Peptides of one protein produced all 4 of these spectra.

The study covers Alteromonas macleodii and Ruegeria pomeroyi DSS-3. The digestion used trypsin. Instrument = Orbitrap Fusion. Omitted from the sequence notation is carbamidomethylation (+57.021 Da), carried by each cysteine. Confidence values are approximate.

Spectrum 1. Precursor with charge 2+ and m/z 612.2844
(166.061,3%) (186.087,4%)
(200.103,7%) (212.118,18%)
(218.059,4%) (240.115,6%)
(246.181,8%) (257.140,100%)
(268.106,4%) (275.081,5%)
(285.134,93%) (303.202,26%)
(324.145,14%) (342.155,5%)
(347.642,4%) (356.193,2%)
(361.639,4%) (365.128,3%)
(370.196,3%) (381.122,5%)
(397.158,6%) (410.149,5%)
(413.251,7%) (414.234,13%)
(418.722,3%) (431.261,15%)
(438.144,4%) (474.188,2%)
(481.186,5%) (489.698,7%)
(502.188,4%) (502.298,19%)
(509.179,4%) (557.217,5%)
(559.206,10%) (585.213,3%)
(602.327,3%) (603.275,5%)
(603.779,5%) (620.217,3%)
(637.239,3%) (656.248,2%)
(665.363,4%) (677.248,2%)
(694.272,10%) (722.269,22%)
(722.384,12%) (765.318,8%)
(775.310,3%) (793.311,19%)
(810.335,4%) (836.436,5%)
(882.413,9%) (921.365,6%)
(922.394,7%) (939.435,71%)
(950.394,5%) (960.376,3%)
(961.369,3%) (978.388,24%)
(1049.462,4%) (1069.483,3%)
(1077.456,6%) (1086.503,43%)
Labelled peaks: y2 +VK = 246.18; y3 +G = 303.20; y4 +Q = 431.26; y5 +A = 502.30; y6 +Y = 665.36; y7 +G = 722.38; y8 +C = 882.41; y9 +G = 939.44; y10 +F = 1086.50; b2 +HF = 285.13; b3 +G = 342.16; b4 +C = 502.19; b5 +G = 559.21; b6 +Y = 722.27; b6++ = 361.64; b7 +A = 793.31; b7++ = 397.16; b8 +Q = 921.37; b9 +G = 978.39; b9++ = 489.70; b10 +V = 1077.46; y4-H2O = 413.25; y4-NH3 = 414.23; y10-NH3 = 1069.48; b3-H2O = 324.15; b9-H2O = 960.38; b9-NH3 = 961.37; b9-NH3++ = 481.19; a2 = 257.14; a4 = 474.19; a6 = 694.27; a7 = 765.32; a9 = 950.39; a10 = 1049.46; prec-H2O++ = 603.28; internal QG = 186.09; internal AQ = 200.10; internal GC = 218.06; internal GCG = 275.08; internal AQGV = 356.19; internal FGC = 365.13; internal CGY = 381.12; internal GCGY = 438.14; prec-H2O++ iso1 = 603.78
Candidate: HFGCGYAQGVK
Confidence in the match: near certain, 99%

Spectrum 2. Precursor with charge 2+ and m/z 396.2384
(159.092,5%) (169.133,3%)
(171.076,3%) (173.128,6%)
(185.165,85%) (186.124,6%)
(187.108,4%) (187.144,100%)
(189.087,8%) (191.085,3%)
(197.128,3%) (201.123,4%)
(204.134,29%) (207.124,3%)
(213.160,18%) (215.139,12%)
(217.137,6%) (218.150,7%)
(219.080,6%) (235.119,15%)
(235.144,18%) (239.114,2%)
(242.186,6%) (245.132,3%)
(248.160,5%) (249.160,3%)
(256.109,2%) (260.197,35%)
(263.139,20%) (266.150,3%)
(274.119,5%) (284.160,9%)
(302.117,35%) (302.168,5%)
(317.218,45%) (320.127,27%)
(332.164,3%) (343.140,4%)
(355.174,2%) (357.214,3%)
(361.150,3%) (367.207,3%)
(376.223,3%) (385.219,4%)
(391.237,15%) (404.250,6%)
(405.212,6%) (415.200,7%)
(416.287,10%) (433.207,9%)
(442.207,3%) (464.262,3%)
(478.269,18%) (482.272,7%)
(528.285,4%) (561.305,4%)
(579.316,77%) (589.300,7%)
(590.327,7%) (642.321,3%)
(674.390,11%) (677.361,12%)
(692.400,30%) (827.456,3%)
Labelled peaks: y2 +LK = 260.20; y3 +M = 391.24; y4 +S = 478.27; y5 +T = 579.32; y6 +L = 692.40; b2 +VL = 213.16; y2-H2O = 242.19; y5-H2O = 561.31; y6-H2O = 674.39; a2 = 185.17; internal TSM-H2O = 302.12; internal TSM = 320.13; internal SML = 332.16
Candidate: VLTSMLK
Confidence in the match: near certain, 99%

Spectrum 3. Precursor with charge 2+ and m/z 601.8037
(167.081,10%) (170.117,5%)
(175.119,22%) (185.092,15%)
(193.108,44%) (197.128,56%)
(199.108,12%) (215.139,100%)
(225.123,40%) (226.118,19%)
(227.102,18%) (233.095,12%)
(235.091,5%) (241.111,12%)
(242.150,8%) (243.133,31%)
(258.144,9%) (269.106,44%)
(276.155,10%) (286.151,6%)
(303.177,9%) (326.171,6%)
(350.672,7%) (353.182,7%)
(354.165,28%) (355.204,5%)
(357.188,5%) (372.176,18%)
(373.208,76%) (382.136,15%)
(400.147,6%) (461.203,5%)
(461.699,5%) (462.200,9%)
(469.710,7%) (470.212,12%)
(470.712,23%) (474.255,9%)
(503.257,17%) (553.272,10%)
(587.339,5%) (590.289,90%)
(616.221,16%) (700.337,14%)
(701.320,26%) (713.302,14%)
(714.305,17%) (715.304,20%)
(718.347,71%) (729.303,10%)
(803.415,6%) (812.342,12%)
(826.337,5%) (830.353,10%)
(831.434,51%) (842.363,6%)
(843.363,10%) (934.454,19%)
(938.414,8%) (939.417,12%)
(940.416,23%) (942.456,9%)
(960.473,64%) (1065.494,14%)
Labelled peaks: y1 +R = 175.12; y2 +Q = 303.18; y4 +EA = 503.26; y5 +S = 590.29; y6 +Q = 718.35; y7 +L = 831.43; y8 +E = 960.47; b2 +EI = 243.13; b3 +E = 372.18; y2-NH3 = 286.15; y3-NH3 = 357.19; y6-NH3 = 701.32; y6-H2O++ = 350.67; y8-H2O = 942.46; b2-H2O = 225.12; b3-H2O = 354.17; a2 = 215.14; internal LQ = 242.15
Candidate: EIELQSEAQR
Confidence in the match: near certain, 99%
Likely also present: HMMTDLTPEK/2 at m/z 601.78, with b2 = 269.11; y2 = 276.16; y3 = 373.21; b3 = 400.15; y4 = 474.26; y5 = 587.34; b5 = 616.22; b6 = 729.30; y7 = 803.42; b7 = 830.35; y8 = 934.45; y9 = 1065.49

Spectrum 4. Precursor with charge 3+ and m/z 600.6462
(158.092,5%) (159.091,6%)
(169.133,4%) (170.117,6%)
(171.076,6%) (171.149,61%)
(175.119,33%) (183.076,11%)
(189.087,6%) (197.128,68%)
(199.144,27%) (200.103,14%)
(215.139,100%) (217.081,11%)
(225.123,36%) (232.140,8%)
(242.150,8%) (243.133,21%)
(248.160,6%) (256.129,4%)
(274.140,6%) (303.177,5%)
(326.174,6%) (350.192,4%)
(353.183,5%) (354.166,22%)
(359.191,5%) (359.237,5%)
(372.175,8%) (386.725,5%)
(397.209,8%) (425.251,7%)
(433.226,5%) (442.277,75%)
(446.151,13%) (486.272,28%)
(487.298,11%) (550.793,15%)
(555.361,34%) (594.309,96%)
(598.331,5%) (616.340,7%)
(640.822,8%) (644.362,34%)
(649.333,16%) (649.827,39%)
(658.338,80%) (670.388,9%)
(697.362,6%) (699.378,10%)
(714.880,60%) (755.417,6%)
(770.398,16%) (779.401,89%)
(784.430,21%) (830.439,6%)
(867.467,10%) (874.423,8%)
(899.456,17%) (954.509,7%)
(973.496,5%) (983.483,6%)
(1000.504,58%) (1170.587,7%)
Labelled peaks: y1 +R = 175.12; y3 +AL = 359.24; y4 +Q = 487.30; y5 +E = 616.34; y6++ +R = 386.73; y8++ +AQ = 486.27; y9++ +E = 550.79; y10++ +S = 594.31; y11++ +Q = 658.34; y12++ +L = 714.88; y13++ +E = 779.40; b2 +EI = 243.13; b3 +E = 372.18; y1-NH3 = 158.09; y5-H2O = 598.33; y6-NH3 = 755.42; y8-NH3 = 954.51; y10-NH3 = 1170.59; y11-H2O++ = 649.33; y11-NH3++ = 649.83; y13-H2O++ = 770.40; b2-H2O = 225.12; b3-H2O = 354.17; a2 = 215.14; internal SE-CO = 189.09; internal AQ = 200.10; internal SE = 217.08; internal LQ = 242.15
Candidate: EIELQSEAQREQALR
Confidence in the match: near certain, 99%
Likely also present: VVTDNDIPLGR/2 at m/z 599.82, with b2 = 199.14; y2 = 232.14; y4 = 442.28; y5 = 555.36; y6 = 670.39; y7 = 784.43; y8 = 899.46; y9 = 1000.50

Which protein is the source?
Sugar ABC transporter, periplasmic sugar-binding protein (SPO0379, Q5LXG2, Ruegeria pomeroyi).

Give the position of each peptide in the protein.
EIELQSEAQR (60-69), EIELQSEAQREQALR (60-74), HFGCGYAQGVK (160-170), VLTSMLK (248-254).

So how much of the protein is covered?
33 of its 332 residues (10%).